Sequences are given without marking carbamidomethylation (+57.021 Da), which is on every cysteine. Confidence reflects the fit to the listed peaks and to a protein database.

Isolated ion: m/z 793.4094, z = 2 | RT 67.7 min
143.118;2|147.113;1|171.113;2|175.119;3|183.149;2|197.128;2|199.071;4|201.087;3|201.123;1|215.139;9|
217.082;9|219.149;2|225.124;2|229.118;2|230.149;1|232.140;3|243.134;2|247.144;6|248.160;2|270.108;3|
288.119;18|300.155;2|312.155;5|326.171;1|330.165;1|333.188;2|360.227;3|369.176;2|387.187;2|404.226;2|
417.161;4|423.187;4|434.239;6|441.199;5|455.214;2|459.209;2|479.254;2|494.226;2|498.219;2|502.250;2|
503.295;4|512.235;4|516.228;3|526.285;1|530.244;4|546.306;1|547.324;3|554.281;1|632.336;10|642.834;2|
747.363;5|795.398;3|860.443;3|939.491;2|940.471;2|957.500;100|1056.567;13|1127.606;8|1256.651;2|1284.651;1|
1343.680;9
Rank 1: EISEAVPIDEVAGTR
ID confidence: 0.99
Elemental formula: C67H112N18O26 | Monoisotopic mass: 1584.7995 Da | Intensity explained: 82% | Bonds covered: 12 of 14 | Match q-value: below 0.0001 | From protein: Auxin-induced protein PCNT115 family (KK1_011054, A0A151TXN4) | Position in protein: 252-266 | Protein's organism: Cajanus cajan | Precursor neutral mass: 1584.804 Da | Order not shown by the fragments: E1-I2, G13-T14
Labelled peaks:
* 143.118 = internal AV-28
* 171.113 = internal AV
* 175.119 = y1
* 197.128 = internal VP
* 199.071 = internal SE-18
* 201.087 = internal EA
* 201.123 = internal IS
* 215.139 = a2
* 217.082 = internal SE
* 225.124 = b2-18
* 229.118 = internal ID
* 243.134 = b2
* 270.108 = internal SEA-18
* 288.119 = internal SEA
* 300.155 = internal EAV
* 312.155 = b3-18
* 326.171 = internal PID
* 330.165 = b3
* 333.188 = y3
* 387.187 = internal SEAV
* 404.226 = y4
* 441.199 = b4-18
* 455.214 = internal PIDE
* 459.209 = b4
* 479.254 = y9^2
* 502.250 = a5
* 503.295 = y5
* 512.235 = b5-18
* 530.244 = b5
* 554.281 = internal PIDEV
* 632.336 = y6
* 747.363 = y7
* 860.443 = y8
* 939.491 = y9-18
* 940.471 = y9-17
* 957.500 = y9
* 1056.567 = y10
* 1127.606 = y11
* 1256.651 = y12
* 1343.680 = y13

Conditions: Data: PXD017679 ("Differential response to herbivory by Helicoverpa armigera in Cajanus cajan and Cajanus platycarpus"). Origin (species): Cajanus cajan. Conditions of this sample: material: leaf. The peptides result from digestion with trypsin. Mass spectrometer used: Q Exactive HF.